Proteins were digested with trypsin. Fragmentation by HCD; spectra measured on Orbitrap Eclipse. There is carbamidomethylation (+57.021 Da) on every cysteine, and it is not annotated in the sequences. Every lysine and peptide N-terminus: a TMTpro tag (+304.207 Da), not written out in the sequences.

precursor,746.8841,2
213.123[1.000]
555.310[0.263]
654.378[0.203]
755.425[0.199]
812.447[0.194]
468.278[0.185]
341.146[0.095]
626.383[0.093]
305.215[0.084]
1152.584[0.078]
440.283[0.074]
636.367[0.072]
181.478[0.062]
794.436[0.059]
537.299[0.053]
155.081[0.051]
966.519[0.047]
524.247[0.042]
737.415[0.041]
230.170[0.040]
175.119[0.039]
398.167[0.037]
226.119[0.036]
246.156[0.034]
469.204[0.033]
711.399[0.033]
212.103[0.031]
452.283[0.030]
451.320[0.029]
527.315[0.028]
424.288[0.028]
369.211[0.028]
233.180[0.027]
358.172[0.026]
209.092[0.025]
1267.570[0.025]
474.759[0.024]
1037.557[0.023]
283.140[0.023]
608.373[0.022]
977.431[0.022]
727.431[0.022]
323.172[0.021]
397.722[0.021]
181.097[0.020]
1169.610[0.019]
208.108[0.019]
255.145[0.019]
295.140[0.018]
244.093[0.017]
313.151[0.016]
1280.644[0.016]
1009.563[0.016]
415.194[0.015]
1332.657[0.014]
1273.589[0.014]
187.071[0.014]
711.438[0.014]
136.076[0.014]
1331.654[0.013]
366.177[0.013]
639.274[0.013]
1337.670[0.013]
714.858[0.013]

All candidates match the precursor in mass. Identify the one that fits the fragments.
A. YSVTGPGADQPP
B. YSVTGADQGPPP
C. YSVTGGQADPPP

Option: A; peptide: YSVTGPGADQPP. Matching the b and y ions to the spectrum gives 10 for A, 7 for B and 7 for C.

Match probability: 0.99
Peak annotations:
* 136.076 = immonium Y
* 155.081 = internal-GP
* 187.071 = internal-AD
* 212.103 = internal-GPG
* 213.123 = y2
* 226.119 = internal-QP
* 244.093 = internal-DQ
* 283.140 = internal-GPGA
* 305.215 = whole tag
* 313.151 = internal-TGPG
* 323.172 = y3-H2O
* 341.146 = internal-DQP
* 440.283 = a1
* 468.278 = b1
* 469.204 = internal-PGADQ
* 527.315 = a2
* 537.299 = b2-H2O
* 555.310 = b2
* 626.383 = a3
* 636.367 = b3-H2O
* 654.378 = b3
* 727.431 = a4
* 737.415 = b4-H2O
* 755.425 = b4
* 794.436 = b5-H2O
* 812.447 = b5
* 966.519 = b7
* 1009.563 = a8
* 1037.557 = b8
* 1152.584 = b9
* 1280.644 = b10